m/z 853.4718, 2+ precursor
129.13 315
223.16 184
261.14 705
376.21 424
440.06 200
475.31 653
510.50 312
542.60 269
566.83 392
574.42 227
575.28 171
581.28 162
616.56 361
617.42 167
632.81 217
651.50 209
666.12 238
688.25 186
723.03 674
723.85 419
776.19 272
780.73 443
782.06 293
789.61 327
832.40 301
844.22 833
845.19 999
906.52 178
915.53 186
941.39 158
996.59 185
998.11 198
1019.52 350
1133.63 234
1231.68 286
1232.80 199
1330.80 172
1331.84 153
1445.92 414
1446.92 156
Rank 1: GVAVDRNGHIIVVDNK
Probability: 99%
Modified residues: none
Monoisotopic mass: 1704.9271 Da
Backbone bonds with an ion: 8 of 15
From protein: Tripartite motif-containing protein 3 (Trim3, Q9R1R2)
Location: 580-595
Organism: Mus musculus
Precursor neutral mass: 1704.929 Da
Residues the ladder does not order: G1-D5, R6-H9
Fragment assignments: 129.13 a2+, 261.14 y2+, 376.21 y3+, 475.31 y4+, 510.50 b10++, 566.83 b11++, 574.42 y5+, 581.28 b6-NH3+, 616.56 b12++, 632.81 y11++, 666.12 b13++, 780.73 b15++, 844.22 p-H2O++, 906.52 b9+, 1019.52 b10+, 1231.68 b12+, 1232.80 b12+ isotope, 1330.80 b13+, 1331.84 b13+ isotope, 1445.92 b14+, 1446.92 b14+ isotope

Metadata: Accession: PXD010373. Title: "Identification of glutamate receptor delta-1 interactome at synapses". Sample origin: Mus musculus. Experimental condition: strain: Swiss; material: brain synaptic membrane fraction; time: postnatal day 15; extract: immunoprecipitation, on-bead tryptic digest. The digesting enzyme was trypsin. The instrument in this experiment was Orbitrap Fusion Lumos; ions were fragmented by HCD. Fragment tolerance: 0.5 m/z.